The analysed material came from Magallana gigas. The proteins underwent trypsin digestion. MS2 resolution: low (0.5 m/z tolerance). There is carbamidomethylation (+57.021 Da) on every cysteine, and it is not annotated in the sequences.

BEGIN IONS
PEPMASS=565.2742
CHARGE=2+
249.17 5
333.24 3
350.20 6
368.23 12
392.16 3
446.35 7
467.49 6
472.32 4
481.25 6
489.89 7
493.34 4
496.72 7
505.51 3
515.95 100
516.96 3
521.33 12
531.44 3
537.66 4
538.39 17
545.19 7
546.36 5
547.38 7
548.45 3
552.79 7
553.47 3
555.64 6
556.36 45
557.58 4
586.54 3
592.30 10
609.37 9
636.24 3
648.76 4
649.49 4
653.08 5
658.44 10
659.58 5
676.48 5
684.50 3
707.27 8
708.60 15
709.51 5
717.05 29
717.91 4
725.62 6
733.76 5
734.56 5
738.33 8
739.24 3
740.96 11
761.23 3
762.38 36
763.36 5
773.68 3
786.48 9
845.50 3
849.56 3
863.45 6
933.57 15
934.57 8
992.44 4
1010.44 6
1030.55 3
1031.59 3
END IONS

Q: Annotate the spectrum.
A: 368.23 is y3+, 481.25 is y4+, 538.39 is y5+, 609.37 is y6+, 738.33 is y7+, 1030.55 is y9+, 392.16 is b3+, 521.33 is b4+, 592.30 is b5+, 762.38 is b7+, 863.45 is b8+, 1010.44 is b9+, 249.17 is y2-H2O+, 350.20 is y3-H2O+, 845.50 is b8-H2O+, 992.44 is b9-H2O+, 493.34 is a4+, 556.36 is precursor-H2O++, 739.24 is y7+ isotope, 763.36 is b7+ isotope

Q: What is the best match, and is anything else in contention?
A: VYEEAGLTFT
Probability correct: 99%

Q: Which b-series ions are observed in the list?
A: b3, b4, b5, b7, b8 and b9.